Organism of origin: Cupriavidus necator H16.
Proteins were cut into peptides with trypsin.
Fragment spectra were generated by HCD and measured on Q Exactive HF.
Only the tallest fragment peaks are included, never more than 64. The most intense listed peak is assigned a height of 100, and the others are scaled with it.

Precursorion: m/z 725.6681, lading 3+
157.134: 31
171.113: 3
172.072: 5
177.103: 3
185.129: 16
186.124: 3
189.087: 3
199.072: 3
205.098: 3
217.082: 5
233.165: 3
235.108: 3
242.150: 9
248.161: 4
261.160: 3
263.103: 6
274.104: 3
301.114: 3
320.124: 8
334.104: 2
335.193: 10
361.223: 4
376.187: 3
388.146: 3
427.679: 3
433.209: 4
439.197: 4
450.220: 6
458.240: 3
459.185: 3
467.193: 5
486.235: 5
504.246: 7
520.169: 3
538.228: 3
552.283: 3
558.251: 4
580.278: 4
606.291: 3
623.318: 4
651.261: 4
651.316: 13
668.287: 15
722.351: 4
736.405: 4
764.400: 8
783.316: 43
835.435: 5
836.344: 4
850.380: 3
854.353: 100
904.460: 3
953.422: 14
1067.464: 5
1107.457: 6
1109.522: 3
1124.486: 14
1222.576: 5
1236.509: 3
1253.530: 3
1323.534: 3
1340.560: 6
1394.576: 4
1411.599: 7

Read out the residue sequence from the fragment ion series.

The neutral mass calculated from the precursor m/z 725.6681 and charge 3+ is 2173.982 Da.

The y ladder begins at 19.018 (water plus a proton) and is read from the C-terminus:
y2 248.161: +229.143 = a gap consistent with K + T
y3 335.193: +87.032 = S
y4 450.220: +115.027 = D
y(n) 668.287: +218.067 = a gap consistent with A + M(+15.99), or M + S
y(n) 783.316: +115.029 = D
y(n) 854.353: +71.037 = A
y(n) 953.422: +99.069 = V
y(n) 1067.464: +114.042 = N
y(n) 1124.486: +57.022 = G
y(n) 1253.530: +129.044 = E
y(n) 1340.560: +87.030 = S
y(n) 1411.599: +71.039 = A
What is left from the last y ion to MH+: 763.39 = unidentified residues

From a start of one proton (1.007), the b ions read from the N-terminal end:
b2 185.129: +184.122 = a gap consistent with A + L/I
b3 242.150: +57.021 = G
b5 504.246: +262.096 = a gap consistent with D + F, or M + M
b6 651.316: +147.070 = F
b7 764.400: +113.084 = L/I
b8 835.435: +71.035 = A
b(n) 1222.576: +387.141 = unidentified residues

The steps fix <184.122>G<262.096>FLASEGNVAD<218.067>DS<229.143>, where a mass stands for residues that they leave open. L is written for L/I.

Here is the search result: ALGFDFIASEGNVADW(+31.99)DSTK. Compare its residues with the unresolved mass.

184.122: AL, 184.121 by calculation
262.096: FD, 262.095 by calculation
218.067: W(+31.99), 218.069 by calculation
229.143: TK, 229.143 by calculation
Its calculated mass is 2173.980 Da, and the precursor gives 2173.982.

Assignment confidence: 0.90
Peak annotations: 157.13 = a_2; 171.11 = LG internal; 172.07 = GN internal; 177.10 = GF-CO internal; 185.13 = b_2; 189.09 = ST internal; 199.07 = SE-H2O internal; 205.10 = GF internal; 217.08 = SE internal; 233.17 = FI-CO internal; 235.11 = FD-CO internal; 242.15 = b_3; 248.16 = y_2; 261.16 = FI internal; 263.10 = FD internal; 274.10 = SEG internal; 301.11 = EGN internal; 320.12 = GFD internal; 334.10 = DW(+31.99) internal; 335.19 = y_3; 376.19 = DFI internal; 388.15 = SEGN internal; 427.68 = y_7++; 433.21 = LGFD internal; 450.22 = y_4; 467.19 = GFDF internal; 486.24 = b_5-H2O; 504.25 = b_5; 520.17 = ADW(+31.99)D internal; 623.32 = a_6; 651.26 = y_5-NH3; 651.32 = b_6; 668.29 = y_5; 736.41 = a_7; 764.40 = b_7; 783.32 = y_6; 835.44 = b_8; 836.34 = y_7-H2O; 854.35 = y_7; 904.46 = b_9-H2O; 953.42 = y_8; 1067.46 = y_9; 1107.46 = y_10-NH3; 1124.49 = y_10; 1222.58 = b_12; 1236.51 = y_11-NH3; 1253.53 = y_11; 1323.53 = y_12-NH3; 1340.56 = y_12; 1394.58 = y_13-NH3; 1411.60 = y_13